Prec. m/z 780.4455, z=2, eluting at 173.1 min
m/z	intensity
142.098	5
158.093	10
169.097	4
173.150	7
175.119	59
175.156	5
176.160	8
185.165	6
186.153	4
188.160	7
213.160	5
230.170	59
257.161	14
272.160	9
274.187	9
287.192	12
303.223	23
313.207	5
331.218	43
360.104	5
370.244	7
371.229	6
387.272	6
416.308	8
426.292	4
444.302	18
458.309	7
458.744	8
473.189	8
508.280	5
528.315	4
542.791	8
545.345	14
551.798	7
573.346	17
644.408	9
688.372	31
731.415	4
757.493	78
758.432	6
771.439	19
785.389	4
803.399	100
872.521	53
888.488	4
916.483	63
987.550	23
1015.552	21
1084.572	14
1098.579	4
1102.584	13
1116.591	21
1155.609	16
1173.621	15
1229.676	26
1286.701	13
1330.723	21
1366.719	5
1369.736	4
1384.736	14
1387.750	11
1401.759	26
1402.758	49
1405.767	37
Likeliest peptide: (+229.16)-TIEDDLVSALVR (prob. 0.99)
Modifications: a TMT 6/10/11-plex tag on the N-terminus | Elemental formula: C65[13C]4H119N16[15N]O23 | Theoretical neutral mass: 1558.8769 Da | Precursor error: -0.3 ppm | Explained intensity: 77% | Backbone bonds with an ion: 11 of 11 | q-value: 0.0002 | Organism: Homo sapiens | Observed mass: 1558.876 Da | Order not fixed by the main ion series: none
What each peak is: 158.093 -> y1-NH3 | 175.119 -> y1 | 185.165 -> int LV-CO | 213.160 -> int LV | 230.170 -> intact tag | 257.161 -> y2-NH3 | 272.160 -> int SAL | 274.187 -> y2 | 303.223 -> a1 | 331.218 -> b1 | 360.104 -> int EDD | 370.244 -> y3-NH3 | 371.229 -> int LVSA | 387.272 -> y3 | 416.308 -> a2 | 426.292 -> b2-H2O | 444.302 -> b2 | 458.309 -> y4 | 473.189 -> int IEDD | 528.315 -> y5-NH3 | 545.345 -> y5 | 573.346 -> b3 | 644.408 -> y6 | 688.372 -> b4 | 757.493 -> y7 | 771.439 -> parent-H2O++ | 785.389 -> b5-H2O | 803.399 -> b5 | 872.521 -> y8 | 888.488 -> a6 | 916.483 -> b6 | 987.550 -> y9 | 1015.552 -> b7 | 1084.572 -> b8-H2O | 1098.579 -> y10-H2O | 1102.584 -> b8 | 1116.591 -> y10 | 1155.609 -> b9-H2O | 1173.621 -> b9 | 1229.676 -> y11 | 1286.701 -> b10

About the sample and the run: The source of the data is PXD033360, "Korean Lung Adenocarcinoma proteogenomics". The specimen is from Homo sapiens. Sample conditions: material: lung tissue; clinical group: never-smoker lung adenocarcinoma without EGFR or ALK alteration; extract: tryptic peptides, high-pH reversed-phase fraction, global proteome; fraction: 13. The peptides result from digestion with trypsin. Acquisition details: instrument Q Exactive, fragmentation HCD.